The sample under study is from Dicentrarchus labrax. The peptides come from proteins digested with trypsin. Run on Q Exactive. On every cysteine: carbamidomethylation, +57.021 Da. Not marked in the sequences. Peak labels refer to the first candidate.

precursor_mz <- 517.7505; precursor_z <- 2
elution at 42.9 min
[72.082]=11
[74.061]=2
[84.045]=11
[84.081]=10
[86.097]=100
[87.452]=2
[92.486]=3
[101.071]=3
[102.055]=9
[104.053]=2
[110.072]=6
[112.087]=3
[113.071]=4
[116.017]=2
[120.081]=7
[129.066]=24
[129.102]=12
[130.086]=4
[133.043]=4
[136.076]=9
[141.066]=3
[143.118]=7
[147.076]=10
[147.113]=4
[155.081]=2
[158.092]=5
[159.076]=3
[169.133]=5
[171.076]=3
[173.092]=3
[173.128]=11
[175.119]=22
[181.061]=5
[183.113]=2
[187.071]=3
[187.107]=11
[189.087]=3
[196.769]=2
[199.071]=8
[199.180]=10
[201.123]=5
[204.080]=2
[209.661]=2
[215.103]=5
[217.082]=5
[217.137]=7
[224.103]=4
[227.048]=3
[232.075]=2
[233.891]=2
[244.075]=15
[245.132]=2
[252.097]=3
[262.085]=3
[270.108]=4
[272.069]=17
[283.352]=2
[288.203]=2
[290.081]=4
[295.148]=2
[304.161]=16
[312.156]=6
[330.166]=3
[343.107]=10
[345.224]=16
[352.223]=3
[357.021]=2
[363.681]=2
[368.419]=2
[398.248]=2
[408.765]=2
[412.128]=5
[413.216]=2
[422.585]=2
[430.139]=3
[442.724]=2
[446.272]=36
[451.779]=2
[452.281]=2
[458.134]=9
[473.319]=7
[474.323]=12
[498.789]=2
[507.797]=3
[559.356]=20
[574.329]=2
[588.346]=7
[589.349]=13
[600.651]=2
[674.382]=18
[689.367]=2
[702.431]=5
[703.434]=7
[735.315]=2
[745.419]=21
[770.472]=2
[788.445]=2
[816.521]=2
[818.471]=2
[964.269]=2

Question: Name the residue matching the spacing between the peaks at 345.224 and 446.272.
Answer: Delta = 101.048; match: threonine (T) (residue mass 101.048).

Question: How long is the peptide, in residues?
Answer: Residues: 9.

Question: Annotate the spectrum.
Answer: 175.119: y1 +R, 288.203: y2 +L, 345.224: y3 +G, 446.272: y4 +T, 559.356: y5 +I, 674.382: y6 +D, 745.419: y7 +A, 290.081: b2 +EC, 158.092: y1-17, 272.069: b2-18, 343.107: b3-18, 458.134: b4-18, 102.055: a1, 262.085: a2, 141.066: int(TG-18), 159.076: int(TG), 187.071: int(AD), 204.080: int(CA-28), 232.075: int(CA), 312.156: int(DIT-18), 330.166: int(DIT), 74.061: immonium T, 84.045: immonium E-18, 86.097: immonium L/I, 112.087: immonium R-17, 133.043: immonium C(cam)

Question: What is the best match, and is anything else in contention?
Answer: ECADITGLR, high, 99%

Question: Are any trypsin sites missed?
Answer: None.

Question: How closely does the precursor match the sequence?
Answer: m/z calculated: 517.7504. Resulting error: +0.2 ppm.

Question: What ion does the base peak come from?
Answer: The identity of the m/z 86.097 peak is immonium L/I: the immonium ion of leucine or isoleucine.